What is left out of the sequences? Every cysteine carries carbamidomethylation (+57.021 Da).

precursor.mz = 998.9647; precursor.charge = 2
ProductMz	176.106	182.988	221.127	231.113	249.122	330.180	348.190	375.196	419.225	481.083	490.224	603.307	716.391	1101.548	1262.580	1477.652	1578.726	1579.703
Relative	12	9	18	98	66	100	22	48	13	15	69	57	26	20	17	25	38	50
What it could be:
  FTVATTDCGAEQLLDGNGK, high
PTMs: only the fixed ones
Chemical formula: C83H133N23O32S
Theoretical neutral mass: 1995.9208 Da
Precursor mass error: -3.0 ppm
Explained intensity: 80%
Bond coverage: 9 of 18
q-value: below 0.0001
Precursor neutral mass: 1995.915 Da
Marked peaks:
  221.13 a2
  231.11 b2-18
  249.12 b2
  330.18 b3-18
  348.19 b3
  375.20 y4
  419.23 b4
  490.22 y5
  603.31 y6
  716.39 y7
  1101.55 y11
  1477.65 y14

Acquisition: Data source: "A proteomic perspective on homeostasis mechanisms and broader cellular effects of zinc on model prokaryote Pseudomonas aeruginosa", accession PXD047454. Taxonomy: Pseudomonas aeruginosa PAO1. The sample: material: cells; medium: M9 minimal medium; time: 16 h (mid-log phase). Proteins were cut into peptides with trypsin. Instrument | Q Exactive.